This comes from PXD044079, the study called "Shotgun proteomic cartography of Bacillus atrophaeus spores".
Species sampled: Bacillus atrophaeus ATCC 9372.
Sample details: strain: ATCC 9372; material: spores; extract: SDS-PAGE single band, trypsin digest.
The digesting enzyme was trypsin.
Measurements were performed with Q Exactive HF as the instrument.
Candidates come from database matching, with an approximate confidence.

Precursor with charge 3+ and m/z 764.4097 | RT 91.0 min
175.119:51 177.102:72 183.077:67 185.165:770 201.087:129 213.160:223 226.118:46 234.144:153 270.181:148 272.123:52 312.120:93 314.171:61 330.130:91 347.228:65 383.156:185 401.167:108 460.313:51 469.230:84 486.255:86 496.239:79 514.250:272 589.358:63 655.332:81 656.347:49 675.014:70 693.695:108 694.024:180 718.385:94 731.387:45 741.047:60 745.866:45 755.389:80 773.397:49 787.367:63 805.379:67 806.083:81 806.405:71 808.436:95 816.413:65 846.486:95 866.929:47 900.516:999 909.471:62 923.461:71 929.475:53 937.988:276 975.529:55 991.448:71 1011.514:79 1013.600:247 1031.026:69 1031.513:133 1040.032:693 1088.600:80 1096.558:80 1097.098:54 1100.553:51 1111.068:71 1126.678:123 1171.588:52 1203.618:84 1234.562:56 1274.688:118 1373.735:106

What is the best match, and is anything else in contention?
VIGFGSDNKVADLEKEELLSK
Assignment confidence: confident

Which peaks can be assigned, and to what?
a_2 at 185.165; b_2 at 213.160; y_2 at 234.144; b_3 at 270.181; y_3 at 347.228; y_4 at 460.313; int DLEK at 486.255; y_5 at 589.358; y_19^3+ at 693.695; y_19^3+ isotope at 694.024; y_6 at 718.385; y_20^3+ at 731.387; y_14^2+ at 808.436; y_7 at 846.486; y_16^2+ at 909.471; y_17-NH3^2+ at 929.475; y_17^2+ at 937.988; y_8 at 975.529; y_18^2+ at 1011.514; y_19-H2O^2+ at 1031.026; y_19-NH3^2+ at 1031.513; y_19^2+ at 1040.032; y_9 at 1088.600; y_20^2+ at 1096.558; b_12 at 1203.618; y_11 at 1274.688; y_12 at 1373.735
Probable second peptide in the scan: EAEALIPNVTTAAVK (2+, m/z 763.93): b_2 at 201.087; b_3 at 330.130; b_4 at 401.167; b_5 at 514.250; y_9 at 900.516; y_10 at 1013.600; y_11 at 1126.678